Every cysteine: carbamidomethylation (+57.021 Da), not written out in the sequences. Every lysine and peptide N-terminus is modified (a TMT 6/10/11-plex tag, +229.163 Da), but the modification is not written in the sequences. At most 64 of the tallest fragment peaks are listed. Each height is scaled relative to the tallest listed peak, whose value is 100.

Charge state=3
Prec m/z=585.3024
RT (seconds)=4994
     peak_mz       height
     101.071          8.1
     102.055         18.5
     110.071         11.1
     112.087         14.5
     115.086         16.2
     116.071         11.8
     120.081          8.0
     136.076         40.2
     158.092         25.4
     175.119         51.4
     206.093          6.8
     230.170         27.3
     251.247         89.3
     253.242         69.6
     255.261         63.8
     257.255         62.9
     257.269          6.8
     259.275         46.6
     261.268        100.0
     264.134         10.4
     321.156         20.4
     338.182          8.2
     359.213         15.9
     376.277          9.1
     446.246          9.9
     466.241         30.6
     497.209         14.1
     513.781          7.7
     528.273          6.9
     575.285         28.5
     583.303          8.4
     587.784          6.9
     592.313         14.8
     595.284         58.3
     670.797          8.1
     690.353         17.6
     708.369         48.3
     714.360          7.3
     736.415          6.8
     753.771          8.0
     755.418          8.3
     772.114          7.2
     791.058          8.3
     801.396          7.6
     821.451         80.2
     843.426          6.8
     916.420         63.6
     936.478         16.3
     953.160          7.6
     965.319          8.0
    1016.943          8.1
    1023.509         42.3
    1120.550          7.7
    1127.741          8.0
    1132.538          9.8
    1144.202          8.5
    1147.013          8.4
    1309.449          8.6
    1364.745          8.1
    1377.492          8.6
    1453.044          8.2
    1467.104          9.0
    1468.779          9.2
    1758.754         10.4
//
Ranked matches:
1. ESERSDLLEQYR	99%
Mods: only the fixed ones
Monoisotopic mass: 1752.8845 Da
Backbone bonds with an ion: 11 of 11
From protein: Fused (MGAL_10B022898, A0A8B6E5F5)
Precursor neutral mass: 1752.885 Da
Stretches of unproven order: none
Marked peaks:
821.45 y6
916.42 b6-NH3
595.28 y4
175.12 y1
708.37 y5
1023.51 y8
136.08 immonium Y
466.24 y3
575.29 b3
230.17 cleaved tag
158.09 y1-NH3
321.16 y2-NH3
102.06 immonium E
690.35 y5-H2O
936.48 y7
359.21 b1
112.09 immonium R-NH3
446.25 b2
338.18 y2
101.07 immonium Q
801.40 b5-NH3
714.36 b4-NH3

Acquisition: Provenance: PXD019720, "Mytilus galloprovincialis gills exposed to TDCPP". Origin (species): Mytilus galloprovincialis. Digestion protease: trypsin. Mass spectrometer: LTQ Orbitrap Elite.